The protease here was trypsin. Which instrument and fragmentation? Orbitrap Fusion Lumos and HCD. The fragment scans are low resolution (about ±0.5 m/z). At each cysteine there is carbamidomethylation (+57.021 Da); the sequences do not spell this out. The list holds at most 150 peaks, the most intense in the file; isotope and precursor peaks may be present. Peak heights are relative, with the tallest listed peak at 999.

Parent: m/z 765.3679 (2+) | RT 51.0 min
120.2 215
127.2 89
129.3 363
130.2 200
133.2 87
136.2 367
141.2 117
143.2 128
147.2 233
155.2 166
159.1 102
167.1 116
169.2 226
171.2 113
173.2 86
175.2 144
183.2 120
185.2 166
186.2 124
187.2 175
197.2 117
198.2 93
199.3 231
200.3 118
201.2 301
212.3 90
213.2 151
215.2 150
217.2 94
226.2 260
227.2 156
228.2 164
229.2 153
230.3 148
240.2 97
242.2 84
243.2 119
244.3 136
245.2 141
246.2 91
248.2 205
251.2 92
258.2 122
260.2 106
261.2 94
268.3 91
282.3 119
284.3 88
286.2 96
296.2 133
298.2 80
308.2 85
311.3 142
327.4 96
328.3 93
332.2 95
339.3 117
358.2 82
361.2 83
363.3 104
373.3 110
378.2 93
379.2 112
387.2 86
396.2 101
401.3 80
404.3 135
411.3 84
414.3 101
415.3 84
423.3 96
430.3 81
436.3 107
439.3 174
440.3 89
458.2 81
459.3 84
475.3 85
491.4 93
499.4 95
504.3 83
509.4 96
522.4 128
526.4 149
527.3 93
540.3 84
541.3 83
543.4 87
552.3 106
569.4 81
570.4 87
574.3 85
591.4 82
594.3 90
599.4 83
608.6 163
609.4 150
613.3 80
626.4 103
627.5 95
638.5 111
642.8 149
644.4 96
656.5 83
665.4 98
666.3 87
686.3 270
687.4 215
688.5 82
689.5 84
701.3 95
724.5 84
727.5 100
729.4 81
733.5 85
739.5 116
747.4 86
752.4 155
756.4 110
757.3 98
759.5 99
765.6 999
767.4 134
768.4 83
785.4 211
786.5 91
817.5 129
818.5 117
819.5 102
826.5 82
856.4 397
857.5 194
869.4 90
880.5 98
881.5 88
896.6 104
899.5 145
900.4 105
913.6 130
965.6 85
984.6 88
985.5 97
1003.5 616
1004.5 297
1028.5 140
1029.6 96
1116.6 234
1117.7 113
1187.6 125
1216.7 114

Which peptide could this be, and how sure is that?
STGPALFAVCYDTK [99%]

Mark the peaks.
1003.5 = y8, 856.4 = y7, 136.2 = immonium Y, 129.3 = y1-H2O, 686.3 = y5, 1116.6 = y9, 147.2 = y1, 120.2 = immonium F, 785.4 = y6, 248.2 = y2, 857.5 = y7 iso1, 228.2 = b3-H2O, 526.4 = y4, 767.4 = y6-H2O, 1187.6 = y10, 171.2 = b2-H2O, 1117.7 = y9 iso1, 756.4 = precursor-H2O++, 363.3 = y3, 414.3 = b5, 396.2 = b5-H2O, 985.5 = y8-H2O, 509.4 = b6-H2O, 527.3 = b6, 246.2 = b3, 786.5 = y6 iso1, 826.5 = b9-H2O

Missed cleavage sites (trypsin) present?
No site was missed.

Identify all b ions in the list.
b3, b5 and b6.

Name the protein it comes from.
Uncharacterized protein (A0A913YGA3), residues 72 to 85.